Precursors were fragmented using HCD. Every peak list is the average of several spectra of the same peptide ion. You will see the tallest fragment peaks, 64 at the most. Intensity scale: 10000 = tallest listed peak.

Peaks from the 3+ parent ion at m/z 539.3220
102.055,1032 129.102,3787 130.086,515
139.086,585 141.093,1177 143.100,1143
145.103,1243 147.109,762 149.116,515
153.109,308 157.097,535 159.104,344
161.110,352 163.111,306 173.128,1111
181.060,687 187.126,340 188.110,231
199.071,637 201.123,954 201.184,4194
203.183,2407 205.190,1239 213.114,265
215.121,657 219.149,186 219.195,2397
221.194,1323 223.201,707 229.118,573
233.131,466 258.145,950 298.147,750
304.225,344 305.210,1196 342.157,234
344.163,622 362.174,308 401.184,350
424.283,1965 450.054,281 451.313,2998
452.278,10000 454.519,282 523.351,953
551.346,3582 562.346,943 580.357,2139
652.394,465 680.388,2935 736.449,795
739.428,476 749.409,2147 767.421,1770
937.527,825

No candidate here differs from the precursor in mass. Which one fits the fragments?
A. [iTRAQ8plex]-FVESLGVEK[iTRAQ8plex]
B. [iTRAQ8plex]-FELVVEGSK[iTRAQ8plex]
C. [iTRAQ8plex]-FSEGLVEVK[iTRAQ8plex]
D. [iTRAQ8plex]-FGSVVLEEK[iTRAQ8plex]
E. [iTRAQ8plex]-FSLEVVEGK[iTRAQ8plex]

A. Matched ions (b and y): 8 for A, 2 for B, 3 for C, 3 for D and 4 for E.

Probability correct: 99%
Interpreted peaks: 102.055 -> immonium E | 129.102 -> internal-GV-CO | 157.097 -> internal-GV | 173.128 -> internal-SL-CO | 201.123 -> internal-SL | 229.118 -> internal-VE | 258.145 -> internal-SLG | 305.210 -> whole tag | 424.283 -> a1 | 451.313 -> y1 | 452.278 -> b1 | 523.351 -> a2 | 551.346 -> b2 | 562.346 -> y2-H2O | 580.357 -> y2 | 652.394 -> a3 | 680.388 -> b3 | 736.449 -> y4 | 739.428 -> a4 | 749.409 -> b4-H2O | 767.421 -> b4 | 937.527 -> b6